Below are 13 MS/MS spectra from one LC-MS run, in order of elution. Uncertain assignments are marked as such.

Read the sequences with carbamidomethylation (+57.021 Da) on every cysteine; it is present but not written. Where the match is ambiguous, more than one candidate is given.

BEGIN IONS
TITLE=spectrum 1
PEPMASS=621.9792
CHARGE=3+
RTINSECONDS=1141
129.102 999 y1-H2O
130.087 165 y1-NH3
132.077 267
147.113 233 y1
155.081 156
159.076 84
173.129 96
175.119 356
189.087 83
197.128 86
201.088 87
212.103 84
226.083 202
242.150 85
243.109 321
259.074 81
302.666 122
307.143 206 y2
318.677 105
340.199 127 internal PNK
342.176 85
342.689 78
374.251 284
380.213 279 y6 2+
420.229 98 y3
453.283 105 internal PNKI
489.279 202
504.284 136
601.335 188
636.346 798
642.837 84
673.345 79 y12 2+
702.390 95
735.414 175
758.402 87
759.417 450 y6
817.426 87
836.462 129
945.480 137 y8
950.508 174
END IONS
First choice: LKEM[Oxidation]LSAEGEPNKICK with an M+1 precursor
Estimated confidence: 0.85
Could also be: none
Chemical formula: C78H135N21O27S2
Monoisotopic mass: 1861.9278 Da
Backbone bonds with an ion: 6 of 15
Source protein: Heat shock protein 90 (EmuJ_000008700, A0A087VWA8)
Position in protein: 126-141

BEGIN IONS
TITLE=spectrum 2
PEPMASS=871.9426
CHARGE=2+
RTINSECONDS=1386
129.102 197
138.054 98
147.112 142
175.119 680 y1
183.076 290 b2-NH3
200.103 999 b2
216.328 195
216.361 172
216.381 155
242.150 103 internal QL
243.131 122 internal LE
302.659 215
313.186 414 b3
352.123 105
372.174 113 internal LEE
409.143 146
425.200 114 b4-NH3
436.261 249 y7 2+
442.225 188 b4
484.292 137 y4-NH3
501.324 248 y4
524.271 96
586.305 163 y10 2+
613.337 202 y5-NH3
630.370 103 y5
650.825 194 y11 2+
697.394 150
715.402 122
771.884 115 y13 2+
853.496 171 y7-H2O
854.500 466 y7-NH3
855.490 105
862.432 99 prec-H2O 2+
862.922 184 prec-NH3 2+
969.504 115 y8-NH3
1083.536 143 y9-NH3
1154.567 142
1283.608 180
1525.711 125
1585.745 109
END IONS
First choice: AQLEEANDQIEAVRR with an M+1 precursor
Estimated confidence: 0.99
Could also be: none
Chemical formula: C71H120N24O27
Monoisotopic mass: 1740.8755 Da
Backbone bonds with an ion: 8 of 14
Source protein: Myosin heavy chain (EmuJ_000920900, A0A068YE18)
Position in protein: 1471-1485

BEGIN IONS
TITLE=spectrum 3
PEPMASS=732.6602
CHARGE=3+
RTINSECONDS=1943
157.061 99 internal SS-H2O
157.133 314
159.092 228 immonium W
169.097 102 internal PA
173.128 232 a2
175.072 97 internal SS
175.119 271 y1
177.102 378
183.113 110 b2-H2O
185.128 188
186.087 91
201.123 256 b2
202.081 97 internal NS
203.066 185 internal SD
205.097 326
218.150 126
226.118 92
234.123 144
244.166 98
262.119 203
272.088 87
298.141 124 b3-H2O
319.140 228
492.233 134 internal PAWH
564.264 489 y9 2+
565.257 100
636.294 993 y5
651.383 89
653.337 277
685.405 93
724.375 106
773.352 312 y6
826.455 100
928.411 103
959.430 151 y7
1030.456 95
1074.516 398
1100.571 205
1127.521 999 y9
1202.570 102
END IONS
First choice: LSDSSDNSYVPAWHPGCFR with an M+1 precursor
Estimated confidence: 0.90
Could also be: none
Chemical formula: C96H135N27O31S
Monoisotopic mass: 2193.9538 Da
Backbone bonds with an ion: 6 of 18
Source protein: Four and A half lim domains (A0A068Y1Z9)
Position in protein: 203-221

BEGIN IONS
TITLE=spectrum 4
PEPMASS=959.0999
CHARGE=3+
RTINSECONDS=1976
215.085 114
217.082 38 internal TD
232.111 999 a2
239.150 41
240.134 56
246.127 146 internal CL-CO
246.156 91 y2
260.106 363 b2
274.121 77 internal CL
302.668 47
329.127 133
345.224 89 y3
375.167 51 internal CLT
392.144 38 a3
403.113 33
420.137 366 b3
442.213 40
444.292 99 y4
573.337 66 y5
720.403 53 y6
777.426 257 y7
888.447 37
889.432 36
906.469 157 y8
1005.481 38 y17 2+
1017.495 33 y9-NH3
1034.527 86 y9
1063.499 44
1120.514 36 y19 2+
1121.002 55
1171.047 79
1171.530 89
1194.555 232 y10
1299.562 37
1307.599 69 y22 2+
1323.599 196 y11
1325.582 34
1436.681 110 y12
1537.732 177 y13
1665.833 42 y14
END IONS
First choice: CVCLTDDSEQKTLECQEGFEVVAR with an M+2 precursor
Estimated confidence: 0.99
Could also be: none
Chemical formula: C117H189N33O45S3
Monoisotopic mass: 2872.2677 Da
Backbone bonds with an ion: 17 of 23
Source protein: Ankyrin (A0A068Y9K1)
Position in protein: 1325-1348

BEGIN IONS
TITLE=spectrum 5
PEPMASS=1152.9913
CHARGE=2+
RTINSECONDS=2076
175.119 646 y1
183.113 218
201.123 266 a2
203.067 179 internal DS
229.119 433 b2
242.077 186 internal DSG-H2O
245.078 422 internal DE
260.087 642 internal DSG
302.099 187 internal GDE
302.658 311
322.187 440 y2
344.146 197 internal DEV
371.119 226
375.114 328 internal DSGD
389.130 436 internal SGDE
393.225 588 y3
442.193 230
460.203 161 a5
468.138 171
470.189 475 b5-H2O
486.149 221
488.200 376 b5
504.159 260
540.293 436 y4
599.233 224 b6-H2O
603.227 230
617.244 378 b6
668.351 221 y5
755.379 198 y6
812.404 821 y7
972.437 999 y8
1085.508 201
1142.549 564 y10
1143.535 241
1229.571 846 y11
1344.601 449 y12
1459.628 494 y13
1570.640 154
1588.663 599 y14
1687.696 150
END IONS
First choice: LDSGDEVEDDSGLCGSQFAFR with an M+1 precursor
Estimated confidence: 0.99
Could also be: none
Chemical formula: C95H142N26O39S
Monoisotopic mass: 2302.9648 Da
Backbone bonds with an ion: 16 of 20
Source protein: Lamin (EmuJ_000973400, A0A068YFE8)
Position in protein: 460-480

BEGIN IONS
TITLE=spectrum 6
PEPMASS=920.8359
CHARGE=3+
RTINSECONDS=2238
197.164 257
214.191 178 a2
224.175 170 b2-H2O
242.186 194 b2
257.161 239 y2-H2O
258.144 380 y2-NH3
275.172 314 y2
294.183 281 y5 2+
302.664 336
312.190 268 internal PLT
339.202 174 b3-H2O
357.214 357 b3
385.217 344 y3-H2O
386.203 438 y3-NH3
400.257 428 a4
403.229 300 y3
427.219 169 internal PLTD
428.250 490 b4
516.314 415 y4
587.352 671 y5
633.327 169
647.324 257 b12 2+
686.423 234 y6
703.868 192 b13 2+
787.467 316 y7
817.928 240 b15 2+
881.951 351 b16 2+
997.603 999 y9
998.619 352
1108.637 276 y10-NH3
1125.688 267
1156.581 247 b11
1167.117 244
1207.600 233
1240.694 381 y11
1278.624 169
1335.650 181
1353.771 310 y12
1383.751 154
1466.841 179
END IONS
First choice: KIDAPLTDSQSHLLDQPLTVALQQK with an M+1 precursor
Estimated confidence: 0.99
Could also be: none
Chemical formula: C121H203N33O40
Monoisotopic mass: 2758.4865 Da
Backbone bonds with an ion: 15 of 24
Source protein: Spectrin alpha actinin (EmuJ_000151600, A0A087VZH0)
Position in protein: 1039-1063

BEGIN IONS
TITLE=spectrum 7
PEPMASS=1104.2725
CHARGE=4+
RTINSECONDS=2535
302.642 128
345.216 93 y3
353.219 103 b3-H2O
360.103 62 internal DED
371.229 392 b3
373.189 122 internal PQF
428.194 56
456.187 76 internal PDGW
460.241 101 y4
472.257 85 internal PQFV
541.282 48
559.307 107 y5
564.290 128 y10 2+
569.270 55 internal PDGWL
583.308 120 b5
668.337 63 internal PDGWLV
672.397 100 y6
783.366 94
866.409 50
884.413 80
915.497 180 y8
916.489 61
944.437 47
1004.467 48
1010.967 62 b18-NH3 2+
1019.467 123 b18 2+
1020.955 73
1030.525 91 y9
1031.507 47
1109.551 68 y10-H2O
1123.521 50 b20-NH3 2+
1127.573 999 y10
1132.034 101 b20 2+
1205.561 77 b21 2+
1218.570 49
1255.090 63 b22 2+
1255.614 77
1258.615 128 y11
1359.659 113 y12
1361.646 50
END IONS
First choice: EKIPDPDAKKPDDWDESAPQFVIDEDATMPDGWLVDTPK with an M+3 precursor
Estimated confidence: 0.90
Could also be: none
Chemical formula: C196H292N46O68S
Monoisotopic mass: 4410.0526 Da
Backbone bonds with an ion: 15 of 38
Source protein: Calnexin (EmuJ_000875100, A0A068YFY2)
Position in protein: 281-319

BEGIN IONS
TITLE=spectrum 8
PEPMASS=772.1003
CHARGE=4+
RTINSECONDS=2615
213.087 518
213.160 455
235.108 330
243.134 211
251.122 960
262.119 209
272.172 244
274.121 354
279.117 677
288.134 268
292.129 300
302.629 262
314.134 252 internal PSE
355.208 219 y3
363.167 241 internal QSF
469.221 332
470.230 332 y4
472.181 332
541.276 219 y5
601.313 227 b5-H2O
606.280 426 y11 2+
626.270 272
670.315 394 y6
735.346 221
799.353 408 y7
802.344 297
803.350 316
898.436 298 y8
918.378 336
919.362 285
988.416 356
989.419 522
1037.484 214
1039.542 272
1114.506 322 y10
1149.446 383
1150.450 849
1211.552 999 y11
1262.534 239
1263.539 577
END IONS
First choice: ALFTWICSTSPDMQSFPSEVEEADAHK with an M+2 precursor
Estimated confidence: 0.90
Could also be: none
Chemical formula: C135H199N33O46S2
Monoisotopic mass: 3082.3688 Da
Backbone bonds with an ion: 8 of 26
Source protein: Ubiquitin protein ligase BRE1 (EmuJ_000836300, A0A068YBV6)
Position in protein: 149-175

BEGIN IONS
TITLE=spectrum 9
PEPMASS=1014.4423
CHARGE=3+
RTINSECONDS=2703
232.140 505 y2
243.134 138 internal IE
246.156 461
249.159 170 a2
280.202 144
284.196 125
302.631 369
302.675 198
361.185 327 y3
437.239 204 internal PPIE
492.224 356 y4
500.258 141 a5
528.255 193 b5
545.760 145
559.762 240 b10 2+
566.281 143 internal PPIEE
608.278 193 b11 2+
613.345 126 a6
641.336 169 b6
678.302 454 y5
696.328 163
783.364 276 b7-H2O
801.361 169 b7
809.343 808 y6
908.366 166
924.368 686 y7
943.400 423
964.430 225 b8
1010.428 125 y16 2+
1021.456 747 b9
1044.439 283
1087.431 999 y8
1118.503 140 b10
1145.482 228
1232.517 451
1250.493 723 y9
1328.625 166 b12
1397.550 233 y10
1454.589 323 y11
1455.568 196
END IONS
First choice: LYGGHLCYGPPIEEGFYYDMWMEGR with an M+1 precursor
Estimated confidence: 0.99
Could also be: none
Chemical formula: C140H190N32O39S3
Monoisotopic mass: 3039.3030 Da
Backbone bonds with an ion: 18 of 24
Source protein: threonine--tRNA ligase (EmuJ_000375800, A0A068Y0I8)
Position in protein: 157-181

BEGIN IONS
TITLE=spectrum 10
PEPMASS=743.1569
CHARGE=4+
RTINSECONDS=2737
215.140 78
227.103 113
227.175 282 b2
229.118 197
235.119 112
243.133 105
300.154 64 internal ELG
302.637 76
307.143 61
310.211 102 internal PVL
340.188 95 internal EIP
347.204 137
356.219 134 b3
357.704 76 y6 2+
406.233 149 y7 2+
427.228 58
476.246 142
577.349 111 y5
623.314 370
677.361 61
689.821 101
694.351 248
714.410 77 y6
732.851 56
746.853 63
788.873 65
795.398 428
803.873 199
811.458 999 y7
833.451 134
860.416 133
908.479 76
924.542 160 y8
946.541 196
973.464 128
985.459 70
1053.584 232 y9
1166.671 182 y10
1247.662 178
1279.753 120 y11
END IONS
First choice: IIELGPHPCQFNSPVLLEIPHFAALR with an M+1 precursor
Estimated confidence: 0.85
Could also be: none
Chemical formula: C138H214N36O35S
Monoisotopic mass: 2967.5793 Da
Backbone bonds with an ion: 9 of 25
Source protein: Ankyrin: unc (EmuJ_001107000, A0A068YJ55)
Position in protein: 1083-1108

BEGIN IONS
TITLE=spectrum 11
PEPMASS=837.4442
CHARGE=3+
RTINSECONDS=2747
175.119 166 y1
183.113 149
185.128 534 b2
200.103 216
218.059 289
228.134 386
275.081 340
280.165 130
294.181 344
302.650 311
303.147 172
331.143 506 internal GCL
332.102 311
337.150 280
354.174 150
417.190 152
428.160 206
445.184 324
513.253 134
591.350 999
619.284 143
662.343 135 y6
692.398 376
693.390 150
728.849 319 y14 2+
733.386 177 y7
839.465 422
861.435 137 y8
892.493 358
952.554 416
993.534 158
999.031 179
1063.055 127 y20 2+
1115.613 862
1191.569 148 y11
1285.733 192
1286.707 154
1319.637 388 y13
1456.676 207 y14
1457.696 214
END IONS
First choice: ALAQELTLLVHGAGCLQASELASR with an M+2 precursor
Estimated confidence: 0.65
Could also be: ALAQ[Deamidated]ELTLLVHGAGCLQASELASR with an M+1 precursor, probability 0.25
Source protein: Tyrosine--tRNA ligase (EmuJ_000901500, A0A068YGL1)
Position in protein: 180-203

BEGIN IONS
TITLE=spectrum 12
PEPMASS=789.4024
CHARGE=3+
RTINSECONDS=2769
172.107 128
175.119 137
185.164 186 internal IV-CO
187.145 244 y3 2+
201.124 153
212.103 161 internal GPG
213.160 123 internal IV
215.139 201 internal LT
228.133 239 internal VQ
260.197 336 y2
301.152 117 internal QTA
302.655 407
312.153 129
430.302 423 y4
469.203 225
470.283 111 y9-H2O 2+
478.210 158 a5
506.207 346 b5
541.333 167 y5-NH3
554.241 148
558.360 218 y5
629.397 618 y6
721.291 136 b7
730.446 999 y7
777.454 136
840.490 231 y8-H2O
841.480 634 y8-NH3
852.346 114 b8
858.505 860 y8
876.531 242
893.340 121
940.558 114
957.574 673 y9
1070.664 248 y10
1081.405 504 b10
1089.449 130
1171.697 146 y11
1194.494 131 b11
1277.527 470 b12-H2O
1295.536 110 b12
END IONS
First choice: MGPGYSQMNDLTIVQTAQGLLK with an M+1 precursor
Estimated confidence: 0.99
Could also be: none
Chemical formula: C102H169N27O33S2
Monoisotopic mass: 2364.1818 Da
Backbone bonds with an ion: 14 of 21
Source protein: Phosphoglucomutase 2 (EmuJ_001087500, A0A068YF10)
Position in protein: 57-78

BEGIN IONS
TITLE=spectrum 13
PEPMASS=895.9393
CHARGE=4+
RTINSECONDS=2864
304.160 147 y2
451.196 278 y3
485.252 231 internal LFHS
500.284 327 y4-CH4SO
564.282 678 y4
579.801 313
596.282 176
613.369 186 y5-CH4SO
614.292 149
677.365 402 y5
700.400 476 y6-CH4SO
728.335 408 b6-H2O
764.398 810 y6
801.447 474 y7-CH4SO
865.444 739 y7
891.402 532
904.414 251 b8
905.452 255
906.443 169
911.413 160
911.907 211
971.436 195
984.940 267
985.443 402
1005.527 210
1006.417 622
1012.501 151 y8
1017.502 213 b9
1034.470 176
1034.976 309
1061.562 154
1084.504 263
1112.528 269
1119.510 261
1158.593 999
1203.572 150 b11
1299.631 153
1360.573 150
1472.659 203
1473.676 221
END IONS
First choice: KLTDQCTGLQ[Deamidated]GFLLFHSFGGGTGSGFTSLLM[Oxidation]ER with an M+1 precursor
Estimated confidence: 0.50
Could also be: KLTDQCTGLQGFLLFHSFGGGTGSGFTSLLM[Oxidation]ER with an M+2 precursor, probability 0.40
Source protein: Tubulin alpha chain (EmuJ_000413200, A0A068Y1I2)
Position in protein: 125-157

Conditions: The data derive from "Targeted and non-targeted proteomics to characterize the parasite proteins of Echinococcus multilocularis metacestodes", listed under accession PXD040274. The sample was sourced from Echinococcus multilocularis. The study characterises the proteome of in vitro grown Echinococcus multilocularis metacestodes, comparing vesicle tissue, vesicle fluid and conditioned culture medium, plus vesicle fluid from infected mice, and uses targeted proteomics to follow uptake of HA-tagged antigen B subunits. Sample details: material: metacestode vesicle tissue; method: nanoLC C18, Q Exactive, data-dependent label-free. Proteins were subjected to digestion with trypsin. Dissociation method: HCD.